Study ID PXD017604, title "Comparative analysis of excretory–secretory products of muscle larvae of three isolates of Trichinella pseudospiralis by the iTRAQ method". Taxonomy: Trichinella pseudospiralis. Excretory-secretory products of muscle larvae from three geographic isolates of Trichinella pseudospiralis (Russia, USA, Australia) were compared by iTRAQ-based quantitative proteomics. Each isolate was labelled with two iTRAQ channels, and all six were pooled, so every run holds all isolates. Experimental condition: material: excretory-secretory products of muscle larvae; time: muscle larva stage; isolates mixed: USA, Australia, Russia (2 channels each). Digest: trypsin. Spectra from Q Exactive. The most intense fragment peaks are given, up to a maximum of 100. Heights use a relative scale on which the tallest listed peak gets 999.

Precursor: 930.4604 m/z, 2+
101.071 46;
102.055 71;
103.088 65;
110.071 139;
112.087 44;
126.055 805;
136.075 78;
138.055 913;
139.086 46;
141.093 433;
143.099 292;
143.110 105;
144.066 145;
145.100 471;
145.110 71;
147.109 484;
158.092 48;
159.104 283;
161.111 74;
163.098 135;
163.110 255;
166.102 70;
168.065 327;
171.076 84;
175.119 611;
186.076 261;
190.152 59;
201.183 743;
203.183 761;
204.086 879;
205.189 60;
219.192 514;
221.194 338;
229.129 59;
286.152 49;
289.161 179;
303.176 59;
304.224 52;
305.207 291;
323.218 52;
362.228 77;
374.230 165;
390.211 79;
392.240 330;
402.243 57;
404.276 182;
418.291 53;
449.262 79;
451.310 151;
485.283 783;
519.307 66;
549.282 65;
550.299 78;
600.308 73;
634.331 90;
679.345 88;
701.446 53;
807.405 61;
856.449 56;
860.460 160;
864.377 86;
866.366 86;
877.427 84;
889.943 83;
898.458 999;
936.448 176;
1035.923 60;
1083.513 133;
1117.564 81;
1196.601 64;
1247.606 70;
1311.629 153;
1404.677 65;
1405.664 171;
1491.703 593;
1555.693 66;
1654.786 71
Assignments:
ion	m/z
y(1)	175.119
y(2)	303.176
y(3)	402.243
y(4)	549.282
b(1)	392.240
b(2)	449.262
b(3)	550.299
b(4)	679.345
b(5)	807.405
b(6)	936.448
b(7)	1083.513
b(8)	1196.601
b(9)	1311.629
y(1)-NH3	158.092
y(2)-NH3	286.152
y(5)-CH4SO	600.308
y(7)-CH4SO	860.460
precursor-CH4SO 2+	898.458
Imm-Q	101.071
Imm-E	102.055
Imm-R-NH3	112.087
Likeliest peptide: [iTRAQ8plex]-SGTEQEFIDM[Oxidation]VQR, strong
Mods: an iTRAQ 8-plex tag on the N-terminus and oxidation on M10; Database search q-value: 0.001; Neutral mass: 1858.906 Da; Order not fixed by the main ion series: none